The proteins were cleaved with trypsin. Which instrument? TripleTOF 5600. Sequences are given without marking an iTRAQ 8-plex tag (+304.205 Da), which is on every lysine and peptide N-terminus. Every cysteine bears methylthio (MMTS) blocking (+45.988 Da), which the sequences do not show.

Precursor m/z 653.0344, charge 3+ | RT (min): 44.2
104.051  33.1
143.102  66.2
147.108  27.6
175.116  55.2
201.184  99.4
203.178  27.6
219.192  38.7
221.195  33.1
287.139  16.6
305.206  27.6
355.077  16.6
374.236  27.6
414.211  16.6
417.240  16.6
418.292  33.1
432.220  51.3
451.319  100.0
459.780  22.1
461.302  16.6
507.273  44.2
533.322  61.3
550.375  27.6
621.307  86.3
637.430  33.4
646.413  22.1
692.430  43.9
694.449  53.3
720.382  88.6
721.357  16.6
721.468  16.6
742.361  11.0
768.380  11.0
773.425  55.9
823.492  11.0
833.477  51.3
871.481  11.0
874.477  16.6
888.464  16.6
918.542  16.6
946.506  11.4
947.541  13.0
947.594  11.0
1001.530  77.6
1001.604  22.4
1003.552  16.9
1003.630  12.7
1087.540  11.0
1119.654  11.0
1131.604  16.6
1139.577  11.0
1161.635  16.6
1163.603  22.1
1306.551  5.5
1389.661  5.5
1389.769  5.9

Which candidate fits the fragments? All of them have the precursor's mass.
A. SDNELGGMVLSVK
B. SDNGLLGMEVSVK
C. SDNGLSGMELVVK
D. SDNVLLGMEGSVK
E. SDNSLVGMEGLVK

D

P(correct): 99%
Explained peaks:
  451.319 y1
  720.382 b4
  621.307 b3
  694.449 y4
  833.477 b5
  507.273 b2
  637.430 y3
  104.051 imm. M
  823.492 y5